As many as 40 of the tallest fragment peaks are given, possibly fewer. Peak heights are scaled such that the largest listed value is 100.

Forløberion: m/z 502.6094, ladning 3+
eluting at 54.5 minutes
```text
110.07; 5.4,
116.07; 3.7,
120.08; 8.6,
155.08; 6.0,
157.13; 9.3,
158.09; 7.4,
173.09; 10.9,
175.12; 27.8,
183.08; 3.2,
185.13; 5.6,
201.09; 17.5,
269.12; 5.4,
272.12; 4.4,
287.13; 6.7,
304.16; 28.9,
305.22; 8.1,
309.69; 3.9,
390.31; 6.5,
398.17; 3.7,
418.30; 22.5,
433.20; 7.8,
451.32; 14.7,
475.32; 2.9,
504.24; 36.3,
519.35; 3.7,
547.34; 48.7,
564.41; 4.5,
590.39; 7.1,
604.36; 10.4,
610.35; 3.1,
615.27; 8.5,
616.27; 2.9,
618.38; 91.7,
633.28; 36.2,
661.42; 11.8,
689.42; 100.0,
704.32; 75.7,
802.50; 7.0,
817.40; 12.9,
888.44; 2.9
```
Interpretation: [TMTpro]-LEAAIAEAEER
Posterior probability: 0.99
Modifications: a TMTpro tag on the N-terminus
Precursor error: +0.4 ppm
Explained intensity: 89%
Cleavages seen: 10 of 10
Source protein: Keratin, type II cytoskeletal 7 (KRT7, P08729)
Precursor neutral mass: 1504.806 Da
Order not fixed by the main ion series: none
Peak identities:
```text
110.07; 5.4 = ?,
116.07; 3.7 = ?,
120.08; 8.6 = ?,
155.08; 6.0 = ?,
157.13; 9.3 = internal AI-CO,
158.09; 7.4 = y1-NH3,
173.09; 10.9 = internal EA-CO,
175.12; 27.8 = y1,
183.08; 3.2 = internal EA-H2O,
185.13; 5.6 = internal AI,
201.09; 17.5 = internal EA,
269.12; 5.4 = ?,
272.12; 4.4 = internal EAA,
287.13; 6.7 = y2-NH3,
304.16; 28.9 = y2,
305.22; 8.1 = tag ion,
309.69; 3.9 = ?,
390.31; 6.5 = a1,
398.17; 3.7 = ?,
418.30; 22.5 = b1,
433.20; 7.8 = y3,
451.32; 14.7 = ?,
475.32; 2.9 = ?,
504.24; 36.3 = y4,
519.35; 3.7 = a2,
547.34; 48.7 = b2,
564.41; 4.5 = ?,
590.39; 7.1 = a3,
604.36; 10.4 = ?,
610.35; 3.1 = ?,
615.27; 8.5 = y5-H2O,
616.27; 2.9 = ?,
618.38; 91.7 = b3,
633.28; 36.2 = y5,
661.42; 11.8 = a4,
689.42; 100.0 = b4,
704.32; 75.7 = y6,
802.50; 7.0 = b5,
817.40; 12.9 = y7,
888.44; 2.9 = y8
```

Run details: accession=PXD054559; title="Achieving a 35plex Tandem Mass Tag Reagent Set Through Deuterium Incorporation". The biological material was derived from Homo sapiens. Recorded for this sample: material: cells. The peptides result from digestion with trypsin. Precursor fragmentation: HCD.